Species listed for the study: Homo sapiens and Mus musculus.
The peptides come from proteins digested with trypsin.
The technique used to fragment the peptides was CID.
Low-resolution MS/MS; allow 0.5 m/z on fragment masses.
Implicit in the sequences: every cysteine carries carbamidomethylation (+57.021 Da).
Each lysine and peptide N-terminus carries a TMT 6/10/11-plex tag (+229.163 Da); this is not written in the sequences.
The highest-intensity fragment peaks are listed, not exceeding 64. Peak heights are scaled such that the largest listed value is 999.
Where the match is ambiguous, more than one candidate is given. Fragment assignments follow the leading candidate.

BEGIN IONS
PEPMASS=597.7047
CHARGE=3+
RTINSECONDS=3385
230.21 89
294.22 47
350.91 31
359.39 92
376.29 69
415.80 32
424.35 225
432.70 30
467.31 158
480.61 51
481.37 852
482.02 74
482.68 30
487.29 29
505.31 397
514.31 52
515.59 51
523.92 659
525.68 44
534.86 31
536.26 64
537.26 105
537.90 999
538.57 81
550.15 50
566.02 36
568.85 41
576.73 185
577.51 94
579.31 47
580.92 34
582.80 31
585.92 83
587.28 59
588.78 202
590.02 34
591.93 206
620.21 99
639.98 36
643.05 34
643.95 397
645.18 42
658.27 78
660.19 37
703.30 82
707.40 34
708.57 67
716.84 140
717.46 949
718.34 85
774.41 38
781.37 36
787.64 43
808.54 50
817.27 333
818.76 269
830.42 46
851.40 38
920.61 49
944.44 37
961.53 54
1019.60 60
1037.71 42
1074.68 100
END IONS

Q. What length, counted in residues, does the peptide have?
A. Residues: 9.

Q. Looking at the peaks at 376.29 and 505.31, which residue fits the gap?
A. The residue matching the gap of 129.02 is glutamate (E), residue mass 129.04.

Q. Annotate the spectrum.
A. {"y1+": 376.29, "y2+": 505.31, "y3+": 620.21, "y4+": 717.46, "y4++": 359.39, "y5++": 415.80, "y6+": 944.44, "b1+": 587.28, "b3++": 424.35, "b4+": 961.53, "b4++": 481.37, "b5+": 1074.68, "b5++": 537.90, "b7++": 643.95, "b8++": 708.57, "y2-H2O+": 487.29, "prec-H2O+++": 591.93, "y4+ isotope": 718.34}

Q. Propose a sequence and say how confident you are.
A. KIFNIPDEK, 0.99

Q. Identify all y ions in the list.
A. y1, y2, y3, y4, y5 and y6.

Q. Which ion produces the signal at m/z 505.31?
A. m/z 505.31 is due to y2+, that is, the last 2 residues (EK), charge 1+.

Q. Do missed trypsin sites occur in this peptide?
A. Count: 1. Location: after K1.

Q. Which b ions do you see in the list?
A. b1, b3, b4, b5, b7 and b8.